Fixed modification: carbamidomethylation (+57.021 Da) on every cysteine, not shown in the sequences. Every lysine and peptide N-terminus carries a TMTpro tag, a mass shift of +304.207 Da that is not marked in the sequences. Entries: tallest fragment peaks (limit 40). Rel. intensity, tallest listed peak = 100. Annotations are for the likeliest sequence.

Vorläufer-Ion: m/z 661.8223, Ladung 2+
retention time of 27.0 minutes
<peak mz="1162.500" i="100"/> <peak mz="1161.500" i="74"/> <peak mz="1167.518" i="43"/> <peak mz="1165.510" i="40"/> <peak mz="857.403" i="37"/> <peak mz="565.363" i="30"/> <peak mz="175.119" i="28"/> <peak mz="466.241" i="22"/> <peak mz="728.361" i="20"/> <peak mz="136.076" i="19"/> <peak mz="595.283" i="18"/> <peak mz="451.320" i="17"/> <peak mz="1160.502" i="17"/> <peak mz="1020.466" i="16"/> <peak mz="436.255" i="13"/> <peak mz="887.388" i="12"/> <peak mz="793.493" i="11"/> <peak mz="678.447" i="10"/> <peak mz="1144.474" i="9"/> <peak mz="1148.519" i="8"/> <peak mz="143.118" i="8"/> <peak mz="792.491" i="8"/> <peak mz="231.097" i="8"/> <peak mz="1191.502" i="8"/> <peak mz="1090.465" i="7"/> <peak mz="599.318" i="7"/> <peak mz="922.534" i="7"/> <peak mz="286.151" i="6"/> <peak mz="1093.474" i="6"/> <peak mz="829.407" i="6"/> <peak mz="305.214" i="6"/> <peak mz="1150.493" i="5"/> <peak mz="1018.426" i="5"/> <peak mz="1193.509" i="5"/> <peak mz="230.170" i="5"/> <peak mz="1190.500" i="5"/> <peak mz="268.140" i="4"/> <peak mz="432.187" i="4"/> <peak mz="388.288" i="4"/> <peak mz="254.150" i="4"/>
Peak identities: 175.12 -> y1 +R, 466.24 -> y3 +YQ, 595.28 -> y4 +E, 887.39 -> y6 +YE, 436.26 -> b1 +M, 599.32 -> b2 +Y, 728.36 -> b3 +E, 857.40 -> b4 +E, 1020.47 -> b5 +Y, 1148.52 -> b6 +Q, 286.15 -> y2-NH3, 829.41 -> a4, 136.08 -> Imm-Y, 305.21 -> tag ion
Best hit: MYEEYQR
Reliability: firm
Other possibilities: n/a
Molecular formula: C52[13C]7H88N12[15N]2O18S
Explained intensity: 33%
Bonds covered: 6 of 6
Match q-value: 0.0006
Protein: Neurobeachin (Nbea, Q9EPN1)
Organism: Mus musculus
Neutral mass: 1321.630 Da
Residues the ladder does not order: none

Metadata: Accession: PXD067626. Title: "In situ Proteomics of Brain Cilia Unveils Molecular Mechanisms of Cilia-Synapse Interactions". The sample under study is from Mus musculus. Sample conditions: extract: streptavidin-enriched biotinylated proteins; fraction: fraction 3. enzyme=trypsin. Note that fragmentation was by HCD.